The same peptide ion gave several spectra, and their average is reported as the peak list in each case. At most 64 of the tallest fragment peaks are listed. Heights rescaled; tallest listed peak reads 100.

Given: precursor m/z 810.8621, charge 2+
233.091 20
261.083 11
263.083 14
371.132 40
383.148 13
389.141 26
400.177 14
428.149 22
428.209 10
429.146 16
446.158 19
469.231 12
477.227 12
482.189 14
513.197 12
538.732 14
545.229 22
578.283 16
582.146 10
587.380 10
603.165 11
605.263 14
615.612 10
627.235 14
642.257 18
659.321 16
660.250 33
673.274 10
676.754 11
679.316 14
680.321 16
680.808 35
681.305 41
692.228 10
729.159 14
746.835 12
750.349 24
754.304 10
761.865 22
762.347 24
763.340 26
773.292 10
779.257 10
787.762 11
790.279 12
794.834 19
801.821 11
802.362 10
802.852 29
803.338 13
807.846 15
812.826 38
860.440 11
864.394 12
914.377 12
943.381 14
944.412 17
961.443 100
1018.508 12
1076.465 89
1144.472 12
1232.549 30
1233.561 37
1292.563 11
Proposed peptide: EMQGVDPNATTSENK, probability 99%
Modified residues: none
Elemental formula: C64H105N19O28S
Theoretical neutral mass: 1619.7097 Da
Cleavages seen: 9 of 14
Fragment ions:
233.091  a(2)
261.083  b(2)
371.132  b(3)-H2O
389.141  b(3)
400.177  internal-QGVD
428.149  b(4)-H2O
429.146  b(4)-NH3
446.158  b(4)
477.227  y(4)
538.732  y(10)²⁺
545.229  b(5)
642.257  b(6)-H2O
660.250  b(6)
679.316  y(6)
680.808  y(13)²⁺
681.305  y(13)²⁺ 13C
750.349  y(7)
864.394  y(8)
944.412  y(9)-NH3
961.443  y(9)
1076.465  y(10)
1144.472  b(11)
1232.549  y(12)
1233.561  y(12) 13C

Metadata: Sample from Zea mays. MS/MS fragmentation: CID.